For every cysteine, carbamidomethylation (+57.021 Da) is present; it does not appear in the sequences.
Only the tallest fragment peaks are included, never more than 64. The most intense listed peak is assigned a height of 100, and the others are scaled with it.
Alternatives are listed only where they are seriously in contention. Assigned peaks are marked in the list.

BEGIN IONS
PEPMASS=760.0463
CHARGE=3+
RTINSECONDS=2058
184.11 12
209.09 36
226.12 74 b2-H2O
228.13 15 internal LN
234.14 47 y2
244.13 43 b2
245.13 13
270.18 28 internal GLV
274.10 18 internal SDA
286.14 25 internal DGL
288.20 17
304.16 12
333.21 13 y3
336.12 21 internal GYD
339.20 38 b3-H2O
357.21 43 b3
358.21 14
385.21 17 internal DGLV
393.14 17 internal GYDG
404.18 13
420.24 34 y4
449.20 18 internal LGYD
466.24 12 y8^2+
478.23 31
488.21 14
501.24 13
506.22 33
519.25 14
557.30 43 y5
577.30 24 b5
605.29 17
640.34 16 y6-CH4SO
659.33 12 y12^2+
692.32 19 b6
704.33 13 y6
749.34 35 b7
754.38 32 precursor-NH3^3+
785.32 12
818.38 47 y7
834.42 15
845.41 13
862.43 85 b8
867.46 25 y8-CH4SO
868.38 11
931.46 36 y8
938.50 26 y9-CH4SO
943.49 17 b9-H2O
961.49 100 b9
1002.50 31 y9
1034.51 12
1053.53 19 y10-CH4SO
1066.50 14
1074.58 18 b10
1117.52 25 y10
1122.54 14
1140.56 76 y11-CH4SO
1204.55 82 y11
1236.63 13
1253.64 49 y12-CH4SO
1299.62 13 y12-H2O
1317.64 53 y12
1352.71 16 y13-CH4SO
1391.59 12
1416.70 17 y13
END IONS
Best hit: DKLGYDGLVISDALNM[Oxidation]HSVSK
Probability correct: 99%
Chemical formula: C98H160N26O34S
Theoretical neutral mass: 2277.1311 Da
Bonds covered: 17 of 20
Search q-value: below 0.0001
Protein's organism: Flavobacterium johnsoniae
Precursor neutral mass: 2277.117 Da

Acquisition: Source organism: Flavobacterium johnsoniae UW101. Recorded for this sample: strain: UW101; material: soluble fraction; extract: SDS-PAGE gel bands, trypsin digest. Digested with trypsin. The measurements were made on Orbitrap Fusion Lumos.